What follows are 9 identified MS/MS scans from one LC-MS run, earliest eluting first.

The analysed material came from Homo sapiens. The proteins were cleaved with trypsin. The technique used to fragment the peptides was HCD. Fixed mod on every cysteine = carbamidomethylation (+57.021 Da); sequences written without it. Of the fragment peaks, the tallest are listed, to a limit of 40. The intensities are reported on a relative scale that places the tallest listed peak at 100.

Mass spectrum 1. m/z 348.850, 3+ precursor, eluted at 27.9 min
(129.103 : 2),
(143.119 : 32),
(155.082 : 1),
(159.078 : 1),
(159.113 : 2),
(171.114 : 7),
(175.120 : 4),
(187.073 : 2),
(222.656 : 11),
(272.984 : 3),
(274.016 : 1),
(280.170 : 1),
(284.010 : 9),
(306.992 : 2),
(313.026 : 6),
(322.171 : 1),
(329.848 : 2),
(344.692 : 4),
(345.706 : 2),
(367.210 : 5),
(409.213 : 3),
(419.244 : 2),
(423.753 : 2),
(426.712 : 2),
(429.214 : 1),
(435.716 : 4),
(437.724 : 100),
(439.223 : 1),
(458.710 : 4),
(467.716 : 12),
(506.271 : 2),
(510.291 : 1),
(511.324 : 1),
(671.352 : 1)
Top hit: GLGEEDIRR (0.90)
Mods: none
Share of listed intensity explained: 74%
Backbone bonds with an ion: 7 of 8
Taxon: Homo sapiens
Neutral mass: 1043.528 Da
Fragment annotation: 143.119 [a2], 159.078 [int GE-CO], 171.114 [b2], 175.120 [y1], 187.073 [int GE], 222.656 [y3^2+], 280.170 [y4^2+], 329.848 [y8^3+], 344.692 [y5^2+], 409.213 [y6^2+], 426.712 [b8-H2O^2+], 429.214 [y7-NH3^2+], 435.716 [b8^2+], 437.724 [y7^2+], 671.352 [y5-NH3]

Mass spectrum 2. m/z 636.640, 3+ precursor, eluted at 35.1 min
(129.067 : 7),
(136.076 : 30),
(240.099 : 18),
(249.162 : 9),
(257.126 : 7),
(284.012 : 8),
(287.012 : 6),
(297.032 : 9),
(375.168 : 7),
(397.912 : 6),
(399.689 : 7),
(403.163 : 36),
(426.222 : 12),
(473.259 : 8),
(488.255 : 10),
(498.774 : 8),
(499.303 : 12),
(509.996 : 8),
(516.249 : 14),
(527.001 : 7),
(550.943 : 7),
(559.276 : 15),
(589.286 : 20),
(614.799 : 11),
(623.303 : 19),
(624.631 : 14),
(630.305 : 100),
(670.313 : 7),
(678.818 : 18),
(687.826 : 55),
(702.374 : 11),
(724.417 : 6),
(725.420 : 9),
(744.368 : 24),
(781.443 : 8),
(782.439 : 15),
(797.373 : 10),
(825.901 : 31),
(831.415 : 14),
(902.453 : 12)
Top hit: QQYIEQSQAEIYHNR picked at isotope +1 (0.85); or other (0.15)
Mods: none
Share of listed intensity explained: 69%
Backbone bonds with an ion: 10 of 14
Taxon: Homo sapiens
Neutral mass: 1906.898 Da (M+1 peak)
Fragment annotation: 136.076 [imm. Y], 240.099 [b2-NH3], 257.126 [b2], 403.163 [b3-NH3], 426.222 [y3], 516.249 [b4-NH3], 559.276 [y9^2+], 589.286 [y4], 623.303 [y10^2+], 630.305 [precursor-H2O^3+], 678.818 [y11-H2O^2+], 687.826 [y11^2+], 702.374 [y5], 744.368 [y12^2+], 825.901 [y13^2+], 831.415 [y6], 902.453 [y7]

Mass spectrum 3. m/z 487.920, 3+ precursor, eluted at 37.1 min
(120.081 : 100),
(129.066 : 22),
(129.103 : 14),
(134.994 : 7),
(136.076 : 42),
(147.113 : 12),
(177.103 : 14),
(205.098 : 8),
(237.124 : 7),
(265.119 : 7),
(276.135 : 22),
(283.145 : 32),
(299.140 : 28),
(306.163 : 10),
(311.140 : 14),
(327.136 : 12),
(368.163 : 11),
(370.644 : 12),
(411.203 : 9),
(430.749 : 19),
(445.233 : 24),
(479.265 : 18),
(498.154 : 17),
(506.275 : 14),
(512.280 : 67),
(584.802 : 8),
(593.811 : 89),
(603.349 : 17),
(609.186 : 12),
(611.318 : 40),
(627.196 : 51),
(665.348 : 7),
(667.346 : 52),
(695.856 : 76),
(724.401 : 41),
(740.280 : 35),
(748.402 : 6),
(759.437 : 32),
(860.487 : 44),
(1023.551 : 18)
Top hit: AGFYYTGVNDKVK (0.99)
Mods: none
Share of listed intensity explained: 74%
Backbone bonds with an ion: 8 of 12
Neutral mass: 1460.738 Da
Fragment annotation: 120.081 [imm. F], 129.066 [b2], 129.103 [y1-H2O], 136.076 [imm. Y], 147.113 [y1], 177.103 [int GF-CO], 205.098 [int GF], 237.124 [int YT-CO], 265.119 [int YT], 276.135 [b3], 283.145 [int FY-CO], 299.140 [int YY-CO], 311.140 [int FY], 327.136 [int YY], 368.163 [int GFY], 430.749 [y8^2+], 445.233 [y11^3+], 512.280 [y9^2+], 584.802 [y10-H2O^2+], 593.811 [y10^2+], 603.349 [y5], 667.346 [y11^2+], 695.856 [y12^2+], 759.437 [y7], 860.487 [y8], 1023.551 [y9]

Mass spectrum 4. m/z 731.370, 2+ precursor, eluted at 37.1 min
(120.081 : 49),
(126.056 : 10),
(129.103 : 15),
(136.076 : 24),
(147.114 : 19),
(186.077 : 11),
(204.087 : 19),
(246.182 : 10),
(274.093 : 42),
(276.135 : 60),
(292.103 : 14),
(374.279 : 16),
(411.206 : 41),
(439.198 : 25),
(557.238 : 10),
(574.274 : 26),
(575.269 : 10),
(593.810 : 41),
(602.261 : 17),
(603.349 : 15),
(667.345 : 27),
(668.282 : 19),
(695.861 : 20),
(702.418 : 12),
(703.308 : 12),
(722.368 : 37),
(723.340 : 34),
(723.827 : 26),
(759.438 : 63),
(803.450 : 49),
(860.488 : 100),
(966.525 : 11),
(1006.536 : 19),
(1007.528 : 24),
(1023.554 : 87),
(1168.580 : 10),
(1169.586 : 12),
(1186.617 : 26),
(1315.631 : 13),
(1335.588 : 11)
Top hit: AGFYYTGVNDKVK (0.90)
Mods: none
Share of listed intensity explained: 70%
Backbone bonds with an ion: 11 of 12
Neutral mass: 1460.725 Da
Fragment annotation: 120.081 [imm. F], 129.103 [y1-H2O], 136.076 [imm. Y], 147.114 [y1], 246.182 [y2], 276.135 [b3], 374.279 [y3], 411.206 [a4], 439.198 [b4], 593.810 [y10^2+], 602.261 [b5], 603.349 [y5], 667.345 [y11^2+], 695.861 [y12^2+], 702.418 [y6], 703.308 [b6], 722.368 [precursor-H2O^2+], 759.438 [y7], 860.488 [y8], 1006.536 [y9-NH3], 1023.554 [y9], 1169.586 [y10-NH3], 1186.617 [y10], 1315.631 [b12]

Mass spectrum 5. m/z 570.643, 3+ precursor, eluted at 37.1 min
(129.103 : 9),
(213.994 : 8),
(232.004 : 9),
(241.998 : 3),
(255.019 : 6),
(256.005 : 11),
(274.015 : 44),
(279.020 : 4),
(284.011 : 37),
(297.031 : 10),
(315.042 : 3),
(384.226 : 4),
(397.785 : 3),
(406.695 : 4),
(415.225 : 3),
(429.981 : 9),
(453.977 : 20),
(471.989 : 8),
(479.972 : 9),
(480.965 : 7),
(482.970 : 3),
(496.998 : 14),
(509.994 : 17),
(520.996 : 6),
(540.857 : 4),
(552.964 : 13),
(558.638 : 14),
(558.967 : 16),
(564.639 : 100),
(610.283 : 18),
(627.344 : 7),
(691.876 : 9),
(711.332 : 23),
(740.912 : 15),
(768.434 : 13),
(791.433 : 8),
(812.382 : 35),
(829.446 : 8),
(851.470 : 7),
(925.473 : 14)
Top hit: QTVQSKILTTGENYK (0.99)
Mods: none
Share of listed intensity explained: 46%
Backbone bonds with an ion: 7 of 14
Taxon: Homo sapiens
Neutral mass: 1708.907 Da
Fragment annotation: 129.103 [y1-H2O], 384.226 [b7-H2O^2+], 406.695 [y7^2+], 564.639 [precursor-H2O^3+], 610.283 [y5], 627.344 [y11^2+], 691.876 [b13-H2O^2+], 711.332 [y6], 740.912 [y13^2+], 768.434 [b7-NH3], 791.433 [y14^2+], 812.382 [y7], 925.473 [y8]

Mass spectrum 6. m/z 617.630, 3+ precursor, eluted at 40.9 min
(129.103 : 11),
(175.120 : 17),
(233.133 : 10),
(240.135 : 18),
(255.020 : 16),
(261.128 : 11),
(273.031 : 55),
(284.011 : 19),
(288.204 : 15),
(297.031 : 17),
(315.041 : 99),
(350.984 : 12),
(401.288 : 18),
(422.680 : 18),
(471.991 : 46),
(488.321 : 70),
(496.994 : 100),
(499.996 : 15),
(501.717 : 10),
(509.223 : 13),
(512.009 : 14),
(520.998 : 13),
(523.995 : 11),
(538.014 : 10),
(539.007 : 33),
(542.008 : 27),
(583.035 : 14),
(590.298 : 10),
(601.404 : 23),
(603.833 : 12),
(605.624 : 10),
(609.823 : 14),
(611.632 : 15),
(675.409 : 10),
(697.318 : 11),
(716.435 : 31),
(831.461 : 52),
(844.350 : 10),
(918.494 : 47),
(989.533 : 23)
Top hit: EKQAEEM[Oxidation]ASDDLSLIR (0.90)
Mods: oxidation on M7
Share of listed intensity explained: 38%
Backbone bonds with an ion: 9 of 15
Taxon: Homo sapiens
Neutral mass: 1849.868 Da
Fragment annotation: 175.120 [y1], 240.135 [b2-H2O], 288.204 [y2], 401.288 [y3], 422.680 [b7-H2O^2+], 488.321 [y4], 501.717 [b9-H2O^2+], 601.404 [y5], 611.632 [precursor-H2O^3+], 697.318 [b6-H2O], 716.435 [y6], 831.461 [y7], 844.350 [b7-H2O], 918.494 [y8], 989.533 [y9]

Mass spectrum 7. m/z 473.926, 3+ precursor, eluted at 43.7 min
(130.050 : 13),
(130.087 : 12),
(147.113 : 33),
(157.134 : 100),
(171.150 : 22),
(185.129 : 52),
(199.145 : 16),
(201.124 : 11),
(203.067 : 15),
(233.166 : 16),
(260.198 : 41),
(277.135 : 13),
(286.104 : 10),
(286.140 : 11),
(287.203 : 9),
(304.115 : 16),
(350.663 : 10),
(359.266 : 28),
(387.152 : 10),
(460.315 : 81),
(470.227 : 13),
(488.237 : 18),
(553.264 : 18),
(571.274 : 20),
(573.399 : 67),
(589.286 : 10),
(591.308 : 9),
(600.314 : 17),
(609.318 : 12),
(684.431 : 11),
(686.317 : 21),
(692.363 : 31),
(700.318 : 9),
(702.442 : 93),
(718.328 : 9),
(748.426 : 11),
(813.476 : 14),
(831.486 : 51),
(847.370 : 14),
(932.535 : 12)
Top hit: ALSDTTEELTVIK (0.99)
Mods: none
Share of listed intensity explained: 78%
Backbone bonds with an ion: 9 of 12
Taxon: Homo sapiens
Neutral mass: 1418.756 Da
Fragment annotation: 130.087 [y1-NH3], 147.113 [y1], 157.134 [a2], 185.129 [b2], 201.124 [int LS], 203.067 [int SD], 260.198 [y2], 286.104 [int SDT-H2O], 287.203 [y5^2+], 304.115 [int SDT], 359.266 [y3], 460.315 [y4], 470.227 [b5-H2O], 488.237 [b5], 571.274 [b6-H2O], 573.399 [y5], 589.286 [b6], 609.318 [y11-H2O^2+], 684.431 [y6-H2O], 700.318 [b7-H2O], 702.442 [y6], 718.328 [b7], 813.476 [y7-H2O], 831.486 [y7], 847.370 [b8], 932.535 [y8]

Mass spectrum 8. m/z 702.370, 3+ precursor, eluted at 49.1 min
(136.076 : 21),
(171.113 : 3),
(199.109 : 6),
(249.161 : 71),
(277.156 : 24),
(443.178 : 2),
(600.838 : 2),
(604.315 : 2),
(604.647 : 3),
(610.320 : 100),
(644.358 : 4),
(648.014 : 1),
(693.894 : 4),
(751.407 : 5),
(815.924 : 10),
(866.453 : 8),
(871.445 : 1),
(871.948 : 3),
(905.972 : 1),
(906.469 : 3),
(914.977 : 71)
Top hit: YIPTEDVSGLSLEEQLRR (0.90)
Mods: none
Share of listed intensity explained: 97%
Backbone bonds with an ion: 8 of 17
Taxon: Homo sapiens
Neutral mass: 2104.088 Da
Fragment annotation: 136.076 [imm. Y], 171.113 [int GL], 199.109 [int PT], 249.161 [a2], 277.156 [b2], 443.178 [int PTED], 600.838 [y10^2+], 610.320 [y16^3+], 644.358 [y11^2+], 648.014 [y17^3+], 693.894 [y12^2+], 751.407 [y13^2+], 815.924 [y14^2+], 866.453 [y15^2+], 905.972 [y16-H2O^2+], 906.469 [y16-NH3^2+], 914.977 [y16^2+]

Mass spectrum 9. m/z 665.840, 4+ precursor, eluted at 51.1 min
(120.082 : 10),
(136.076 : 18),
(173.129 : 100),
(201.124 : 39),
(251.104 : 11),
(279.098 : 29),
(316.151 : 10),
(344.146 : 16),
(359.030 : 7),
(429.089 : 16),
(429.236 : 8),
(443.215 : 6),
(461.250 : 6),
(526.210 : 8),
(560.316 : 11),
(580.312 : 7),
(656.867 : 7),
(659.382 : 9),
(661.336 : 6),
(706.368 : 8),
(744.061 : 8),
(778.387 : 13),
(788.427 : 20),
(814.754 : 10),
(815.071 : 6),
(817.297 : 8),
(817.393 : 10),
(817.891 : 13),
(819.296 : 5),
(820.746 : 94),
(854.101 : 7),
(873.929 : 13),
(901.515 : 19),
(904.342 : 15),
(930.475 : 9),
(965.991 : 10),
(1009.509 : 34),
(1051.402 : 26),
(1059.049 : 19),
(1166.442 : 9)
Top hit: TVN[Deamidated]DIVSALLNAEDEKREEEKEK (0.90)
Mods: deamidation on N3
Share of listed intensity explained: 58%
Backbone bonds with an ion: 9 of 22
Taxon: Homo sapiens
Neutral mass: 2659.331 Da
Fragment annotation: 173.129 [a2], 201.124 [b2], 316.151 [b3], 344.146 [int N[Deamidated]DI], 443.215 [int VN[Deamidated]DI], 661.336 [precursor-H2O^4+], 706.368 [y18^3+], 744.061 [y19^3+], 817.393 [y13^2+], 817.891 [y13^2+ 13C], 820.746 [y21^3+], 873.929 [y14^2+], 930.475 [y15^2+], 965.991 [y16^2+], 1009.509 [y17^2+], 1059.049 [y18^2+]